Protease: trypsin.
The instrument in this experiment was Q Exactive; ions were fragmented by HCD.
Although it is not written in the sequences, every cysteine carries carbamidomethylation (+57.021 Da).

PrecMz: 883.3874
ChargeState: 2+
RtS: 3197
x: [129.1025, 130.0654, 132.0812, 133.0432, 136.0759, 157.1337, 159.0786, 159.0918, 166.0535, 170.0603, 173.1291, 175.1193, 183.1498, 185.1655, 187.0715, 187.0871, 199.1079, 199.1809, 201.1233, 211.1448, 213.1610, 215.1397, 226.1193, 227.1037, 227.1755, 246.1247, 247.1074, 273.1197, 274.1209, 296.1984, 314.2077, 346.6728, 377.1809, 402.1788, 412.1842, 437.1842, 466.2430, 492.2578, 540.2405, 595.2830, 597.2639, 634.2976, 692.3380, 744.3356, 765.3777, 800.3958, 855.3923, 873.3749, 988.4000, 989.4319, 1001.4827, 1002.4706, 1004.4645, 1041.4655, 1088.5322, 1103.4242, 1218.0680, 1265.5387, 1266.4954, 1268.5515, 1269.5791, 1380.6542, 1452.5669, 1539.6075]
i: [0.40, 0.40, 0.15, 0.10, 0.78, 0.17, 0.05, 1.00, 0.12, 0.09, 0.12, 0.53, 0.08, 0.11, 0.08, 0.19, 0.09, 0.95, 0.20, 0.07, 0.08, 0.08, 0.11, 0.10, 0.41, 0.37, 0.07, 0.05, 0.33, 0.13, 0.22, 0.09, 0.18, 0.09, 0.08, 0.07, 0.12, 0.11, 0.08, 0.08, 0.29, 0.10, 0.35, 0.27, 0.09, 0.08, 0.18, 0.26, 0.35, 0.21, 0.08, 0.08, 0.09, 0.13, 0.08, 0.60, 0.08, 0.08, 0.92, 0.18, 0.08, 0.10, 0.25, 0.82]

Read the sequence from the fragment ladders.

Precursor (2+) at m/z 883.3874: neutral mass 1764.760 Da.

y ladder, read from the C-terminal end, beginning with water plus a proton (19.018):
y1 175.1193: +156.1015 = R
y3 377.1809: +202.0616 = possibly A + M, or D + S (order not shown)
y4 540.2405: +163.0596 = Y
y5 597.2639: +57.0234 = G
y6 744.3356: +147.0717 = F
y7 873.3749: +129.0393 = E
y8 988.4000: +115.0251 = a gap consistent with D
y9 1103.4242: +115.0242 = D
y10 1266.4954: +163.0712 = Y
y11 1452.5669: +186.0715 = W
y12 1539.6075: +87.0406 = S
Beyond the last y ion, up to the whole peptide (MH+): 226.16 = a gap consistent with L/I + L/I

From a start of one proton (1.007), the b ions read from the N-terminal end:
b2 227.1755: +226.1682 = a gap consistent with L/I + L/I
b3 314.2077: +87.0322 = S

Combined: [gap 226.1682]SWYD[gap 115.0251]EFGY[gap 202.0616]R. These steps give only the mass of each gap.

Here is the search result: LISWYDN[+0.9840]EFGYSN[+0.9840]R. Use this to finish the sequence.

LI accounts for the 226.1682 gap (calc. 226.168).
N[+0.9840] accounts for the 115.0251 gap (calc. 115.027).
SN[+0.9840] accounts for the 202.0616 gap (calc. 202.059).
The peptide's calculated mass is 1764.763 Da.

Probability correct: 99%
Identified fragments: {"136.0759": "imm(Y)", "159.0918": "imm(W)", "173.1291": "IS-CO internal", "175.1193": "y1", "199.1809": "a2", "201.1233": "IS internal", "227.1755": "b2", "246.1247": "SW-CO internal", "273.1197": "y2-NH3", "274.1209": "SW internal", "296.1984": "b3-H2O", "314.2077": "b3", "377.1809": "y3", "437.1842": "y7^2", "540.2405": "y4", "597.2639": "y5", "744.3356": "y6", "873.3749": "y7", "988.4000": "y8", "1103.4242": "y9", "1266.4954": "y10", "1452.5669": "y11", "1539.6075": "y12"}